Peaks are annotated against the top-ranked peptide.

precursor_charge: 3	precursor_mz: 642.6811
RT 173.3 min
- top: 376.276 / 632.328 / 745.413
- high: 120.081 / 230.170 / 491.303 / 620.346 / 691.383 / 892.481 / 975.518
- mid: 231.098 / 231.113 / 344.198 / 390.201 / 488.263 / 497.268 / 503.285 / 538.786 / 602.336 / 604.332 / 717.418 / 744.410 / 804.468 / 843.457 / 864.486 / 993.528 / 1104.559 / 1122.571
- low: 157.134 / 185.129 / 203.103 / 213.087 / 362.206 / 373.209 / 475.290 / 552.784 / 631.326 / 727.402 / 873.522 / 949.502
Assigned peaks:
m/z 376.28: y1 +K[+229.1629]
m/z 491.30: y2 +D
m/z 620.35: y3 +E
m/z 691.38: y4 +A
m/z 804.47: y5 +L
m/z 390.20: b1 +[+229.1629]-C[+57.0215]
m/z 503.29: b2 +L
m/z 632.33: b3 +E
m/z 745.41: b4 +L
m/z 892.48: b5 +F
m/z 993.53: b6 +T
m/z 1122.57: b7 +E
m/z 602.34: y3-H2O
m/z 727.40: b4-H2O
m/z 975.52: b6-H2O
m/z 1104.56: b7-H2O
m/z 362.21: a1
m/z 475.29: a2
m/z 604.33: a3
m/z 717.42: a4
m/z 864.49: a5
m/z 157.13: int LA-CO
m/z 185.13: int LA
m/z 203.10: int TE-CO
m/z 213.09: int TE-H2O
m/z 231.10: int TE
m/z 120.08: imm(F)
m/z 230.17: cleaved tag
Interpretation: [+229.1629]-C[+57.0215]LELFTELAEDK[+229.1629] [very strong]
Modifications: a TMT 6/10/11-plex tag on the N-terminus, carbamidomethylation on C1 and a TMT 6/10/11-plex tag on K12
Formula: C80[13C]8H142N16[15N]2O27S
Precursor error: -0.4 ppm
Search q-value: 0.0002
Source protein: Heat shock protein HSP 90-alpha (HSP90AA1, P07900)
Organism: Homo sapiens
Stretches of unproven order: none

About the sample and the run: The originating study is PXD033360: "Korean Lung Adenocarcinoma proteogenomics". Species sampled: Homo sapiens. Enzyme used for proteolysis: trypsin. Instrument and fragmentation method: Q Exactive, HCD.